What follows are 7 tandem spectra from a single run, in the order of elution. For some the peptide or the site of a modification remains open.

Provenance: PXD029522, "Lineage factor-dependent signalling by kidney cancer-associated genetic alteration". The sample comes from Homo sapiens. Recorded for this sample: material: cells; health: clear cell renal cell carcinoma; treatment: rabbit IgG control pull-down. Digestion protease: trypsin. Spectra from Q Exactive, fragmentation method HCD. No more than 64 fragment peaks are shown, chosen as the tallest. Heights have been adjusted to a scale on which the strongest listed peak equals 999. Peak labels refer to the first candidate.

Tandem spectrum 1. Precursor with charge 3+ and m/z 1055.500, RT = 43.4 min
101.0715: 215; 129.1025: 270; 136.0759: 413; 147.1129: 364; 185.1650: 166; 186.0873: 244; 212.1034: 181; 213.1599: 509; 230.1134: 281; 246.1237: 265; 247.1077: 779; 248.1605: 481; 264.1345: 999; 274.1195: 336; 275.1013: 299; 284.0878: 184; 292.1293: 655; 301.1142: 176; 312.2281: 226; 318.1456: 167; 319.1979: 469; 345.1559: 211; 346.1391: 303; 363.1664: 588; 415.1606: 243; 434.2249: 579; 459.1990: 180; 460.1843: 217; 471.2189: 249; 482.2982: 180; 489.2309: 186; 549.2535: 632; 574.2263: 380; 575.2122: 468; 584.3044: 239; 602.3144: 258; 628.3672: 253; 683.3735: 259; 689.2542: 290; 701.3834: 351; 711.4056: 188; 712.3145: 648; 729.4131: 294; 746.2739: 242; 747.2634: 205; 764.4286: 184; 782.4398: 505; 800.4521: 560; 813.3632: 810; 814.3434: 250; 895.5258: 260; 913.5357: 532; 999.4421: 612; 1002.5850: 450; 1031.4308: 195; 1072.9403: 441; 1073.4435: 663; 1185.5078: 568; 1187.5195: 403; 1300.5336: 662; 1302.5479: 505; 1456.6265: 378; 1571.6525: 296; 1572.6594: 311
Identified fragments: b3 = 274.1195; b4 = 345.1559; b5 = 460.1843; b7 = 574.2263; y12-H2O++ = 701.3834; a3 = 246.1237; imm. Y = 136.0759
Peptide: MAAADGGGPGGASVGTEEDGGGVGHRTVYLFDR with an M+1 precursor [low, 50%]

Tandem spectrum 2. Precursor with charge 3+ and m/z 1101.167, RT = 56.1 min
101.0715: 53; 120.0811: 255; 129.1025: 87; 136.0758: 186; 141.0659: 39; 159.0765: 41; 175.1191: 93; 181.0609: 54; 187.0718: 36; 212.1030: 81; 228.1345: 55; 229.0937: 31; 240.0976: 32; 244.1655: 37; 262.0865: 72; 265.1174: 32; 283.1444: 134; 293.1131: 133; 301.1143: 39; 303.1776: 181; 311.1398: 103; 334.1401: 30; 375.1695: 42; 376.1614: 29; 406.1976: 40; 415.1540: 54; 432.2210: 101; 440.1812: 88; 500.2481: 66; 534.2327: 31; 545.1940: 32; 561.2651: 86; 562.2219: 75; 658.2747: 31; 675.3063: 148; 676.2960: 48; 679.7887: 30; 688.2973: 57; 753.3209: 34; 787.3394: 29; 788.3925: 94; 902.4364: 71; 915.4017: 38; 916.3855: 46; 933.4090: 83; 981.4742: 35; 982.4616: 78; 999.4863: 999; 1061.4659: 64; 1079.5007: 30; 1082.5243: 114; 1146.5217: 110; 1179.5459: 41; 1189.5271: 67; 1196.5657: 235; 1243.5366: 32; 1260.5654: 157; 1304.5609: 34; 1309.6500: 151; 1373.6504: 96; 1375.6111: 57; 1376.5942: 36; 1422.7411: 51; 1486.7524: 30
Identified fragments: y1 = 175.1191; y2 = 303.1776; y3 = 432.2210; y4 = 561.2651; y5 = 675.3063; y6 = 788.3925; y7 = 902.4364; y8 = 999.4863; y8++ = 500.2481; y9 = 1146.5217; y10 = 1260.5654; y11 = 1373.6504; b2 = 187.0718; b3 = 301.1143; b4 = 415.1540; b5 = 562.2219; b8 = 933.4090; b9 = 1061.4659; b10 = 1189.5271; b11 = 1304.5609; b12++ = 688.2973; y5-NH3 = 658.2747; y8-H2O = 981.4742; y8-NH3 = 982.4616; y9-CH4SO = 1082.5243; y10-CH4SO = 1196.5657; y10-NH3 = 1243.5366; y11-CH4SO = 1309.6500; y12-CH4SO = 1422.7411; b5-NH3 = 545.1940; b7-NH3 = 787.3394; b8-H2O = 915.4017; b8-NH3 = 916.3855; b12-NH3++ = 679.7887; b13-NH3++ = 753.3209; a2 = 159.0765; a5 = 534.2327; parent-CH4SO+++ = 1079.5007; internal PN = 212.1030; internal LN = 228.1345; internal NN = 229.0937; internal NM(ox) = 262.0865; internal YE-CO = 265.1174; internal FY-CO = 283.1444; internal YE = 293.1131; internal FY = 311.1398; internal N(deam)AF = 334.1401; internal LNM(ox) = 375.1695; internal NNF = 376.1614; internal YEI = 406.1976; internal FYE = 440.1812; imm. Q = 101.0715; imm. F = 120.0811; imm. Y = 136.0758
Peptide: ADNNFNKEQQN(deam)AFYEILNM(ox)PNLNEEQR with an M+1 precursor [fairly high, 90%]
Formula: C140H210N40O51S
Residues whose order the peaks leave open: A1-D2, N6-E8, F13-I16

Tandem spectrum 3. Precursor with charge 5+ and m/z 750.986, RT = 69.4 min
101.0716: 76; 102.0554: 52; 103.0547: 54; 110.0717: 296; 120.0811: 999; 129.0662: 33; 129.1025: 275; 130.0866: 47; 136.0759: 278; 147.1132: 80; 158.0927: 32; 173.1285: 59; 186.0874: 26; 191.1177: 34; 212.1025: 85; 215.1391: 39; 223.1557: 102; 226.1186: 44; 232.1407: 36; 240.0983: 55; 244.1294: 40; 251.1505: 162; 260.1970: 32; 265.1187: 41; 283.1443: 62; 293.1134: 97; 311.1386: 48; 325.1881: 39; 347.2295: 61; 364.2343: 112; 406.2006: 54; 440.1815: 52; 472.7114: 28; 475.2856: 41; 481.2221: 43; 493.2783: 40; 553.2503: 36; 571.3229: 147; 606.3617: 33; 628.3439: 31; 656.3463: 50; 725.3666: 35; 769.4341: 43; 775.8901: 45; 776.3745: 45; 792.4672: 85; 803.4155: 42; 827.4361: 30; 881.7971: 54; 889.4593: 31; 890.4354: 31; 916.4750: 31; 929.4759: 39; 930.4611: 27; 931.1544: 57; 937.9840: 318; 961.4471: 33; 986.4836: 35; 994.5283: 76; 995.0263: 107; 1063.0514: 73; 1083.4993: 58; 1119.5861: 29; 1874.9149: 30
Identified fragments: y1 = 147.1132; y2 = 260.1970; y3 = 347.2295; y4 = 475.2856; y7 = 792.4672; y12++ = 725.3666; y13++ = 775.8901; y15++ = 889.4593; y16++ = 937.9840; y17++ = 994.5283; y18++ = 1063.0514; y19++ = 1119.5861; y21+++ = 827.4361; y22+++ = 881.7971; b8 = 961.4471; b8++ = 481.2221; y1-H2O = 129.1025; y1-NH3 = 130.0866; y16-NH3++ = 929.4759; b8-NH3++ = 472.7114; b15-NH3++ = 930.4611; internal NA-CO = 158.0927; internal NA = 186.0874; internal PN = 212.1025; internal LT = 215.1391; internal LH-CO = 223.1557; internal N(deam)K = 244.1294; internal LH = 251.1505; internal YE-CO = 265.1187; internal FY-CO = 283.1443; internal YE = 293.1134; internal FY = 311.1386; internal LPN = 325.1881; internal ILH = 364.2343; internal YEI = 406.2006; internal FYE = 440.1815; internal EILH = 493.2783; imm. Q = 101.0716; imm. E = 102.0554; imm. H = 110.0717; imm. F = 120.0811; imm. Y = 136.0759; y17++ isotope = 995.0263
Peptide: FN(deam)KEQQNAFYEILHLPNLTEEQRN(deam)GFIQSLK [low, 40%]; alternatively FNKEQQN(deam)AFYEILHLPNLTEEQRN(deam)GFIQSLK [very low, 20%]; alternatively FNKEQQ(deam)NAFYEILHLPNLTEEQRN(deam)GFIQSLK [very low, 10%]; alternatively FNKEQ(deam)QNAFYEILHLPNLTEEQRN(deam)GFIQSLK [very low, 10%]
The peaks do not settle the modification site.

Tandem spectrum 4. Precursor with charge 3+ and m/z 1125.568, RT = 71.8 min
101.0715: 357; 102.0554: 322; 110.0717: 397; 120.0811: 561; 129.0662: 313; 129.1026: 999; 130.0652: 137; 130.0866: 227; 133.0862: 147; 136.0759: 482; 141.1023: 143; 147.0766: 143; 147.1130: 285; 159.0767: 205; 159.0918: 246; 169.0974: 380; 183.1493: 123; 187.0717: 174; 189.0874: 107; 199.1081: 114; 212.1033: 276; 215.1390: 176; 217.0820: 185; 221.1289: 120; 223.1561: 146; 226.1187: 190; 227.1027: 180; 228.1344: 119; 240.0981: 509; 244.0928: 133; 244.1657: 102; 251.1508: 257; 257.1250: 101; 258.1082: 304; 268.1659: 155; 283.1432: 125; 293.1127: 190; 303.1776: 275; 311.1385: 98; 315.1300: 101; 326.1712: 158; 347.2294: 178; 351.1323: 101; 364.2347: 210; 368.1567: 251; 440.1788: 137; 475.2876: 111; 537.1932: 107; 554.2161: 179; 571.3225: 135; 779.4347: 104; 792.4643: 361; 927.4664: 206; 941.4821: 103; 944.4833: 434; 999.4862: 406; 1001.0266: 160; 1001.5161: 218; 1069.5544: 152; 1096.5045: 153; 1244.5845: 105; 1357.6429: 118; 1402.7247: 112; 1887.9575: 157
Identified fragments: y1 = 147.1130; y3 = 347.2294; y4 = 475.2876; y7 = 792.4643; y16 = 1887.9575; y16++ = 944.4833; y17++ = 1001.0266; y18++ = 1069.5544; b2 = 258.1082; y1-H2O = 129.1026; y1-NH3 = 130.0866; b2-H2O = 240.0981; b3-H2O = 368.1567; b5-NH3 = 554.2161; a1 = 102.0554; internal ILH = 364.2347; internal FYE = 440.1788; imm. Q = 101.0715; imm. H = 110.0717; imm. F = 120.0811; imm. Y = 136.0759
Peptide: EQQNAFYEILHLPNLNEEQRN(deam)GFIQSLK with an M+1 precursor [low, 55%]; alternatively EQQN(deam)AFYEILHLPNLNEEQRN(deam)GFIQSLK [very low, 25%]
A deamidated peptide is hard to tell from a heavier isotope of the unmodified one.

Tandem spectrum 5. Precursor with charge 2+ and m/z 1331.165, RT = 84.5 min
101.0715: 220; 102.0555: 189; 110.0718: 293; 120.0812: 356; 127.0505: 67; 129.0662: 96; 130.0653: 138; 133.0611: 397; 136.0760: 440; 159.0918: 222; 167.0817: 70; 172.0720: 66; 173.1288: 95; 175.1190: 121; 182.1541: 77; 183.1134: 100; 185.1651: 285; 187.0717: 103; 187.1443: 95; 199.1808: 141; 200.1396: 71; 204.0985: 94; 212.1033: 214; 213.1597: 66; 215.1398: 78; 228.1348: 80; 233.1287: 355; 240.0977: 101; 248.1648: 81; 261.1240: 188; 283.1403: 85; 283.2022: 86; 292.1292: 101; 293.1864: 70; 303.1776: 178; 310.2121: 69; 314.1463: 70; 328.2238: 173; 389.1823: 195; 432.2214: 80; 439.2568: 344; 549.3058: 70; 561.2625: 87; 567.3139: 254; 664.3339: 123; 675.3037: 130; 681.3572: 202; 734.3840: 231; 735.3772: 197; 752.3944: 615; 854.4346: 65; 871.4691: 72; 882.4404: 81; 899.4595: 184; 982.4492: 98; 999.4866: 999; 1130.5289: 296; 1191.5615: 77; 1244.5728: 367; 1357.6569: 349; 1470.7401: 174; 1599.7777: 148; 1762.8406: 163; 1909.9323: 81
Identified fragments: y1 = 175.1190; y2 = 303.1776; y3 = 432.2214; y9 = 1130.5289; y10 = 1244.5728; y11 = 1357.6569; y12 = 1470.7401; y13 = 1599.7777; imm. Q = 101.0715; imm. E = 102.0555; imm. F = 120.0812; imm. Y = 136.0760; imm. W = 159.0918
Peptide: FQ(deam)GKTVTIWEIINSEYFTAEQR [low, 55%]; alternatively FQGKTVTIWEIINSEYFTAEQR with an M+1 precursor [very low, 25%]
A deamidated peptide is hard to tell from a heavier isotope of the unmodified one.

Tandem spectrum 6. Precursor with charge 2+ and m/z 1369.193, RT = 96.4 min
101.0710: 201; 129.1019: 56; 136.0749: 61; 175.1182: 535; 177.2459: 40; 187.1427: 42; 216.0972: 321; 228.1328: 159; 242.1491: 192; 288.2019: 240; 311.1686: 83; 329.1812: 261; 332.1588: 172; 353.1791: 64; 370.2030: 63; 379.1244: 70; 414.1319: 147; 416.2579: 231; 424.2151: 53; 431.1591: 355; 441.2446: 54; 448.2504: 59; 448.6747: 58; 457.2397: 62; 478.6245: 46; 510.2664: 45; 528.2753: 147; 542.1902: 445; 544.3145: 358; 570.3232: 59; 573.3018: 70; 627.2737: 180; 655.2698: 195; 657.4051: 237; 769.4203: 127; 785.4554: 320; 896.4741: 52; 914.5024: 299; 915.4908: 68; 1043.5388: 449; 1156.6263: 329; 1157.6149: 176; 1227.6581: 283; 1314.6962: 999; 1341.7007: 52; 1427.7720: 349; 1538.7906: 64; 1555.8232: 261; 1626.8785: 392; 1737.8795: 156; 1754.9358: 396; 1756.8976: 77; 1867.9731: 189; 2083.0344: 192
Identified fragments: y1 = 175.1182; y2 = 288.2019; y3 = 416.2579; y4 = 544.3145; y5 = 657.4051; y6 = 785.4554; y7 = 914.5024; y8 = 1043.5388; y9 = 1156.6263; y10 = 1227.6581; y11 = 1314.6962; y12 = 1427.7720; y13 = 1555.8232; y14 = 1626.8785; y15 = 1754.9358; b3 = 414.1319; b4 = 542.1902; b5 = 655.2698; y13-NH3 = 1538.7906; y13-H2O++ = 769.4203; y15-NH3 = 1737.8795; a5 = 627.2737; internal SQ = 216.0972; internal VQ = 228.1328; internal QL = 242.1491; internal QLS-H2O = 311.1686; internal QLS = 329.1812; internal C[+47.9847]VQ = 379.1244; internal QIQA = 441.2446; internal QLSQ = 457.2397; imm. Q = 101.0710; imm. Y = 136.0749
Peptide: YC[+47.9847]VQLSQIQAQISALEEQLQQIR [low, 40%]

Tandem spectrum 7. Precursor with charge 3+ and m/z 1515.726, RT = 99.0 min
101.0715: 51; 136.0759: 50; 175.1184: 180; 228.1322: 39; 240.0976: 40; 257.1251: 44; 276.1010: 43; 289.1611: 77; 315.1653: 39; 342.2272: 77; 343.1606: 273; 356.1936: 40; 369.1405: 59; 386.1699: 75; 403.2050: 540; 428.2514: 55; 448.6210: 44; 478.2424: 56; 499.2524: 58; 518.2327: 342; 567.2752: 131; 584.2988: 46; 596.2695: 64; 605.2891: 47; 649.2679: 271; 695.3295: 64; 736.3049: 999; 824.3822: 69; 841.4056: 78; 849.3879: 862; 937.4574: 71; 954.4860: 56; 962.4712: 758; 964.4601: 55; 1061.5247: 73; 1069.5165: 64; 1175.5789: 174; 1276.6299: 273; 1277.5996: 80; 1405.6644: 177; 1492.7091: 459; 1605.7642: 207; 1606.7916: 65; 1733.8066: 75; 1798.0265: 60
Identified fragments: y1 = 175.1184; y2 = 289.1611; y3 = 403.2050; y4 = 518.2327; y5 = 649.2679; y6 = 736.3049; y7 = 849.3879; y8 = 962.4712; y9 = 1061.5247; y10 = 1175.5789; y11 = 1276.6299; y12 = 1405.6644; y13 = 1492.7091; y14 = 1605.7642; b3 = 343.1606; b5 = 584.2988; b7 = 841.4056; b8 = 954.4860; b9 = 1069.5165; b5-NH3 = 567.2752; b6-NH3 = 695.3295; b7-NH3 = 824.3822; b8-NH3 = 937.4574; a3 = 315.1653; internal NL = 228.1322; internal QQ = 257.1251; internal QM(ox) = 276.1010; internal NLQ = 356.1936; internal TNVI = 428.2514; internal LQQE = 499.2524; imm. Q = 101.0715; imm. Y = 136.0759
Peptide: LDNLQQEIDFLTALYQ(deam)AELSQM(ox)QTQISETNVILSMDNNR with an M+1 precursor [very low, 15%]; alternatively LDNLQQEIDFLTALYQAELSQ(deam)M(ox)QTQISETNVILSMDNNR with an M+1 precursor [very low, 15%]; alternatively LDNLQQEIDFLTALYQ(deam)AELSQM(ox)Q(deam)TQISETNVILSMDNNR [very low, 10%]; alternatively LDNLQQEIDFLTALYQ(deam)AELSQ(deam)M(ox)QTQISETNVILSMDNNR [very low, 10%]